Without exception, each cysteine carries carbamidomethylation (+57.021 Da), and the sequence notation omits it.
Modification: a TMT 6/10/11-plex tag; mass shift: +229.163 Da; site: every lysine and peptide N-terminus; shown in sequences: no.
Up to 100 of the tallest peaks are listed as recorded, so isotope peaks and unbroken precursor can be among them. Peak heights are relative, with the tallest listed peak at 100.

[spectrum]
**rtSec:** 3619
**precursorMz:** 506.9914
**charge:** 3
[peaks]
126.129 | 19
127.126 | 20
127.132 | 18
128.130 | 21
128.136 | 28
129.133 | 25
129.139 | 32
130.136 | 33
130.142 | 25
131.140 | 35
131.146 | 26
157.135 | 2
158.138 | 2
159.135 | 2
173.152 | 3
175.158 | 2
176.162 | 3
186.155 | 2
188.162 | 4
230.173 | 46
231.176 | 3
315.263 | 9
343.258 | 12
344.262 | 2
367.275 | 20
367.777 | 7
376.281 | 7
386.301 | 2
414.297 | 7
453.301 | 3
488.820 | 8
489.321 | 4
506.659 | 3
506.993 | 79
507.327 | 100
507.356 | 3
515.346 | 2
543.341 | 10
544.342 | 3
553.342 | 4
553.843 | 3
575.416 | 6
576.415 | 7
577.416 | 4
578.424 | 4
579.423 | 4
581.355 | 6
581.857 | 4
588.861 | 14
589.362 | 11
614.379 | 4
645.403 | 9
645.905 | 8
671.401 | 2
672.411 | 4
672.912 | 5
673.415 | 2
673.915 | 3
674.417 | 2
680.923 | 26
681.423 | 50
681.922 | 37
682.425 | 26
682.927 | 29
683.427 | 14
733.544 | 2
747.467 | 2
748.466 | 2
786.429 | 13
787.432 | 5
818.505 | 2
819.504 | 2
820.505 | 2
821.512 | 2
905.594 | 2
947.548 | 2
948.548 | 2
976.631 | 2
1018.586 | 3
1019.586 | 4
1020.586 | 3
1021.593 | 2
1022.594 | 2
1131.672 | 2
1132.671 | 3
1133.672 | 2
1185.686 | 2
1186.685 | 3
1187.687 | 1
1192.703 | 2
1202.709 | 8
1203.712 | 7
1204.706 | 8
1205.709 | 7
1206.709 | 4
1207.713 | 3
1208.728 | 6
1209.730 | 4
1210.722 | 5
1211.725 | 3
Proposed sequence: LAEAGDKK, 0.99
Mods: only the fixed ones | Intensity explained: 64% | Backbone bonds with an ion: 7 of 7 | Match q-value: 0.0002 | Taxon: Desulfitobacterium hafniense | Measured neutral mass: 1517.952 Da | Order not shown by the fragments: none
Ions assigned: tag reporter at 126.129, tag reporter at 127.126, tag reporter at 127.132, tag reporter at 128.130, tag reporter at 128.136, tag reporter at 129.133, tag reporter at 129.139, tag reporter at 130.136, tag reporter at 130.142, tag reporter at 131.140, tag reporter at 131.146, intact tag at 230.173, intact tag 13C at 231.176, a1 at 315.263, b1 at 343.258, b1 13C at 344.262, y2 2+ at 367.275, y2 2+ 13C at 367.777, y1 at 376.281, a2 at 386.301, b2 at 414.297, y4 2+ at 453.301, y5 2+ at 488.820, y5 2+ 13C at 489.321, precursor 3+ at 506.993, precursor 3+ 13C at 507.327, a3 at 515.346, b3 at 543.341, b3 13C at 544.342, y6 2+ at 553.342, y6 2+ 13C at 553.843, y7 2+ at 588.861, y7 2+ 13C at 589.362, b4 at 614.379, b5 at 671.401, y2 at 733.544, b6 at 786.429, b6 13C at 787.432, y4 at 905.594, y5 at 976.631

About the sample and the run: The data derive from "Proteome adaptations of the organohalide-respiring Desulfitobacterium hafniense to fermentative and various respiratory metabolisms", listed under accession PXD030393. Sample species: Desulfitobacterium hafniense DCB-2. Sample details: strain: DCB-2; material: cells; extract: OFF-Gel peptide fraction; fraction: 07. Cleavage enzyme: trypsin. Measured on Orbitrap Fusion Lumos (HCD).